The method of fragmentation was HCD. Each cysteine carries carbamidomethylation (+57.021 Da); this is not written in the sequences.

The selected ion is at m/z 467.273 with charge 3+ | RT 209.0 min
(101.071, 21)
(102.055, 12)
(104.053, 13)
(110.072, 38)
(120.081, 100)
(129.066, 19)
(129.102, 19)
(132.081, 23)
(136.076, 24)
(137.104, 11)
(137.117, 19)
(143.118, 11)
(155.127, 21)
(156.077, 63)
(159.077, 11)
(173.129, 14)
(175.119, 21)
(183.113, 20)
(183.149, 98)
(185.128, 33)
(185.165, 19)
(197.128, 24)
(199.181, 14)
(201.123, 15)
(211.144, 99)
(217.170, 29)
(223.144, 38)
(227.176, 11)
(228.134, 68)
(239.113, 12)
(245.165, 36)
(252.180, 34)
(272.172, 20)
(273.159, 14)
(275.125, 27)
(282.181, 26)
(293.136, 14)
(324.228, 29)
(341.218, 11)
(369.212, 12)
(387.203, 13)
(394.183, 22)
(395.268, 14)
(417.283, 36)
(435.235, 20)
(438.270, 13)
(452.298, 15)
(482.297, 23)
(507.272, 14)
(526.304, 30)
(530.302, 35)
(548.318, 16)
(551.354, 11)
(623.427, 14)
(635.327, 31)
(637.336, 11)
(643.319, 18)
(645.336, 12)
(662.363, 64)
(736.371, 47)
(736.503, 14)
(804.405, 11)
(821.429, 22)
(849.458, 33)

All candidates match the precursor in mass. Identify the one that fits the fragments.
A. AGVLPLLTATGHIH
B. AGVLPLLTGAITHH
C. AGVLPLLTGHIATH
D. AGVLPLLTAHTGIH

(B)
b and y ions matched in the spectrum: 10 for A, 13 for B, 10 for C and 10 for D.

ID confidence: 99%
Marked peaks:
a2: 101.071
H immonium: 110.072
b2: 129.066
y1: 156.077
b3: 228.134
y2-H2O: 275.125
y2: 293.136
int. LPL: 324.228
b4: 341.218
y3: 394.183
b5: 438.270
int. PLLTG: 482.297
y4: 507.272
y10^2: 530.302
b6: 551.354
y6: 635.327
y7: 736.371
y8: 849.458